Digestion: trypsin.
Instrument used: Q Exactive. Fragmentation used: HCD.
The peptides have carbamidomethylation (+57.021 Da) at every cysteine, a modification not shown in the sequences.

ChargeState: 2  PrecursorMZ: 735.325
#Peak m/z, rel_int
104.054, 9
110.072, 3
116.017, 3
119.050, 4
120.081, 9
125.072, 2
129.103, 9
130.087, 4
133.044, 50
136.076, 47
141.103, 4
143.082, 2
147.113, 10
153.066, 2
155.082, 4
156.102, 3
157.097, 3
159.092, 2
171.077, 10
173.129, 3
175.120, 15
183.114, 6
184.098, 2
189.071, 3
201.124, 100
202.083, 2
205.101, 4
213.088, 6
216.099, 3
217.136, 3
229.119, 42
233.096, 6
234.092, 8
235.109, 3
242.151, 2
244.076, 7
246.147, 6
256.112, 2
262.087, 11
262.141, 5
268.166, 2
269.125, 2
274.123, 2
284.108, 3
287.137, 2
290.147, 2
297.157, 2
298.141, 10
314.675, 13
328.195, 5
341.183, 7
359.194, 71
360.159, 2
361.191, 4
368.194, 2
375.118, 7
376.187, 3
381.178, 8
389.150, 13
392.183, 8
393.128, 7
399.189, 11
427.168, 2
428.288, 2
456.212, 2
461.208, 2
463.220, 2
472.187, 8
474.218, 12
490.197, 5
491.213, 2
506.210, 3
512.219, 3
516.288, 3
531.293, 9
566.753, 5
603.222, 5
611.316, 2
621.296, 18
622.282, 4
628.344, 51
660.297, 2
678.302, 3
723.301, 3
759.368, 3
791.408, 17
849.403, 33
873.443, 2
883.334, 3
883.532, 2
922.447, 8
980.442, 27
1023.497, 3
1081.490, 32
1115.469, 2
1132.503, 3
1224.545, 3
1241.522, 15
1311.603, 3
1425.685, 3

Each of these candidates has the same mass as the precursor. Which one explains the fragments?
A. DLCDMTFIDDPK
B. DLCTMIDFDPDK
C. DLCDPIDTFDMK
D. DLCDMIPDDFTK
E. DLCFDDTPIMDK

Pick B, DLCTMIDFDPDK. Matched b and y ions: 8 for A, 12 for B, 5 for C, 5 for D and 6 for E.

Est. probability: 0.99
Fragment annotation: imm(M) (104.054) | imm(F) (120.081) | y1-H2O (129.103) | y1-NH3 (130.087) | imm(C(cam)) (133.044) | y1 (147.113) | a2 (201.124) | int. TM-CO (205.101) | int. DP (213.088) | b2 (229.119) | int. TM (233.096) | int. CT-CO (234.092) | int. CT-H2O (244.076) | int. CT (262.087) | y2 (262.141) | int. LC (274.123) | y3-H2O (341.183) | y3 (359.194) | int. MID (360.159) | int. CTM-H2O (375.118) | int. IDF (376.187) | b3 (389.150) | int. CTM (393.128) | y4-H2O (456.212) | int. TMID (461.208) | b4-H2O (472.187) | y4 (474.218) | b4 (490.197) | int. IDFD (491.213) | int. LCTM (506.210) | b5-H2O (603.222) | y5 (621.296) | y7 (849.403) | y8 (980.442) | y9 (1081.490) | y10 (1241.522)